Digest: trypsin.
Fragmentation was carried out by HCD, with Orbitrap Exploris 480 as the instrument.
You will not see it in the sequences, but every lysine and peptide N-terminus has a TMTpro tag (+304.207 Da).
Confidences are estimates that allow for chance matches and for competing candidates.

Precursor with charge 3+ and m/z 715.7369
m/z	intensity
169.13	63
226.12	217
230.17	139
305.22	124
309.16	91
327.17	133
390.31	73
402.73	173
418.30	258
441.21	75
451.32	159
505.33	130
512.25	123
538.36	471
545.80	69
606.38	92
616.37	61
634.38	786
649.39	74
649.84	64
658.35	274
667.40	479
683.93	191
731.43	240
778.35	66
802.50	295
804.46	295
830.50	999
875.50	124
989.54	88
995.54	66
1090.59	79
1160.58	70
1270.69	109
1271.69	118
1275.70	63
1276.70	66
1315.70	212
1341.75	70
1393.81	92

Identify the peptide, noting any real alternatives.
LSEPVPQTNAHESK
Estimated confidence: 0.99
Could also be: none

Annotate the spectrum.
y1 = 451.32, y2 = 538.36, y3 = 667.40, y4 = 804.46, y4^2+ = 402.73, y5 = 875.50, y6 = 989.54, y7 = 1090.59, y7^2+ = 545.80, y9 = 1315.70, y9^2+ = 658.35, b1 = 418.30, b2 = 505.33, b3 = 634.38, b4 = 731.43, b5 = 830.50, b10 = 1341.75, y3-H2O = 649.39, y9-NH3^2+ = 649.84, b3-H2O = 616.37, a1 = 390.31, a3 = 606.38, a5 = 802.50, internal PQ = 226.12, internal PQT-H2O = 309.16, internal PQT = 327.17, internal PQTN = 441.21, internal PQTNA = 512.25, cleaved tag = 305.22

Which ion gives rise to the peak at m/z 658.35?
The signal at m/z 658.35 corresponds to y9^2+, namely the last 9 residues (PQTNAHESK), charge 2+.

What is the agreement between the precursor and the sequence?
The error is +7.7 ppm, given a calculated m/z of 715.7314.

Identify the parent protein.
1-phosphatidylinositol 4,5-bisphosphate phosphodiesterase gamma-1 (Plcg1, Q62077), residues 653 to 666.

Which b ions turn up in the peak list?
b1, b2, b3, b4, b5 and b10.